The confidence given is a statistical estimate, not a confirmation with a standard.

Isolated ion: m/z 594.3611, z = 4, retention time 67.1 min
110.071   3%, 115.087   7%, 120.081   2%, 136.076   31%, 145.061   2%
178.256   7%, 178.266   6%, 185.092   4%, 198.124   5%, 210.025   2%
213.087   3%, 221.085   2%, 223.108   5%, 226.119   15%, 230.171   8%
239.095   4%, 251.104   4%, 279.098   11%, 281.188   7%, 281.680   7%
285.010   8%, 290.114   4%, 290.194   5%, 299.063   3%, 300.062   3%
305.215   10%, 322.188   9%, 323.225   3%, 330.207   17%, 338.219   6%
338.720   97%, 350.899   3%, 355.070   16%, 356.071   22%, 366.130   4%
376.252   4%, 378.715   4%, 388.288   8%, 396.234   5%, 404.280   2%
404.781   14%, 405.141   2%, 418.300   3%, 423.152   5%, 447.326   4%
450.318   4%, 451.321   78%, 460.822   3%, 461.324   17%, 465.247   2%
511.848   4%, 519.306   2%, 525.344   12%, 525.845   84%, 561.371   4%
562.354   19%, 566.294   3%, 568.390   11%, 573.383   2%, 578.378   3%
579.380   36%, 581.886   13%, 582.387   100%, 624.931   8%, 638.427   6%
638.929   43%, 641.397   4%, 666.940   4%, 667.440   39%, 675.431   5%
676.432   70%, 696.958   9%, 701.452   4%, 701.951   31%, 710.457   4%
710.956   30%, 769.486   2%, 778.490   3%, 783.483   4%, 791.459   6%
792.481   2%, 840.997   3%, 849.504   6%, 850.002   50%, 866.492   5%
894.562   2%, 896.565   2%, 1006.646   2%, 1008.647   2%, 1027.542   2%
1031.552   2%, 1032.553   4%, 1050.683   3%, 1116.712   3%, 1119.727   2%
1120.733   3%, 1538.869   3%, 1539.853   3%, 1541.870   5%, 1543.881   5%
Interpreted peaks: 582.387 = b5(2+); 338.720 = y3(2+); 525.845 = b4(2+); 451.321 = y1; 676.432 = y3; 850.002 = b10(2+); 638.929 = b6(2+); 667.440 = b7(2+); 579.380 = y2; 136.076 = immonium Y; 701.951 = b8-18(2+); 710.956 = b8(2+); 562.354 = y2-17; 461.324 = b3(2+); 330.207 = y3-17(2+); 226.119 = internal PQ; 404.781 = b2(2+); 279.098 = internal YD; 305.215 = whole tag; 281.680 = y2-17(2+); 791.459 = y4; 423.152 = internal GSYD; 223.108 = internal SY-28; 290.194 = y2(2+); 198.124 = internal PQ-28; 396.234 = y4(2+); 783.483 = b9-18(2+); 561.371 = y2-18; 376.252 = b1; 251.104 = internal SY; 366.130 = internal SYD; 185.092 = internal DP-28; 840.997 = b10-18(2+); 1050.683 = b4; 213.087 = internal DP; 792.481 = b9(2+); 145.061 = internal GS; 573.383 = b5-18(2+)
Candidate sequences:
* [+304.2071]-AK[+304.2071]IELLGSYDPQK[+304.2071] (0.99)
Modified residues: a TMTpro tag on the N-terminus, a TMTpro tag on K2 and a TMTpro tag on K13
Elemental formula: C90[13C]21H183N19[15N]6O30
Calculated mass: 2373.4089 Da
Precursor error: +2.7 ppm
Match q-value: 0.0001
Protein: Low molecular weight phosphotyrosine protein phosphatase (Acp1, Q9D358)
Location: 112-124
Precursor neutral mass: 2373.415 Da
Order not fixed by the main ion series: none

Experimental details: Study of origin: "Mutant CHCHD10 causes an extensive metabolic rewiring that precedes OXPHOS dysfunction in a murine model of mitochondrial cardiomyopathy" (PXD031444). Biological source: Mus musculus. Experimental condition: material: heart. Proteins were digested with trypsin. Instrument: Orbitrap Fusion Lumos (fragmentation by HCD).